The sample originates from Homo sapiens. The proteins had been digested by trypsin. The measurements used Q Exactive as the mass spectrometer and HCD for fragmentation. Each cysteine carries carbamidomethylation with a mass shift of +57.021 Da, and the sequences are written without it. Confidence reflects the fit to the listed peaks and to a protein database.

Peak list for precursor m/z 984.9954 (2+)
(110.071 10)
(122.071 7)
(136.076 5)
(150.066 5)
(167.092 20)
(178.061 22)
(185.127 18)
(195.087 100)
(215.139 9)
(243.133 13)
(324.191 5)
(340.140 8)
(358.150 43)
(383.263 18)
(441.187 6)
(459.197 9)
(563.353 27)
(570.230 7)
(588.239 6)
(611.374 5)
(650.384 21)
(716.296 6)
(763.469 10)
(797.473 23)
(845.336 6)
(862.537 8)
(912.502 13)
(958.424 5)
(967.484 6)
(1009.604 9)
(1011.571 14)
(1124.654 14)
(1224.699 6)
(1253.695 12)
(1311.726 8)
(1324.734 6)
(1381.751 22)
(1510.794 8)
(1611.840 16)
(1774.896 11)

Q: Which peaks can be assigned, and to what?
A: y1 185.127 | y3 383.263 | y5 611.374 | y7 797.473 | y8 912.502 | y9 1011.571 | y10 1124.654 | y11 1253.695 | y12 1324.734 | y13 1381.751 | y14 1510.794 | y15 1611.840 | y16 1774.896 | b2 195.087 | b3 358.150 | b4 459.197 | b5 588.239 | b7 716.296 | b8 845.336 | b9 958.424 | b3-H2O 340.140 | b4-H2O 441.187 | b5-H2O 570.230 | a2 167.092 | int(EL-CO) 215.139 | int(EL) 243.133 | imm(H) 110.071 | imm(Y) 136.076

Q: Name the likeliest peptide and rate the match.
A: GHYTEGAELVDSVLDVVR(+10.01)
Confidence: 0.99
Close rivals: nothing close

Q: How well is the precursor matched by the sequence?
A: With a calculated m/z of 984.9987, the error comes to -3.3 ppm.

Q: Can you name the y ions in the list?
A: y1, y3, y5, y7, y8, y9, y10, y11, y12, y13, y14, y15 and y16.

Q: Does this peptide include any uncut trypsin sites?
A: The peptide contains none.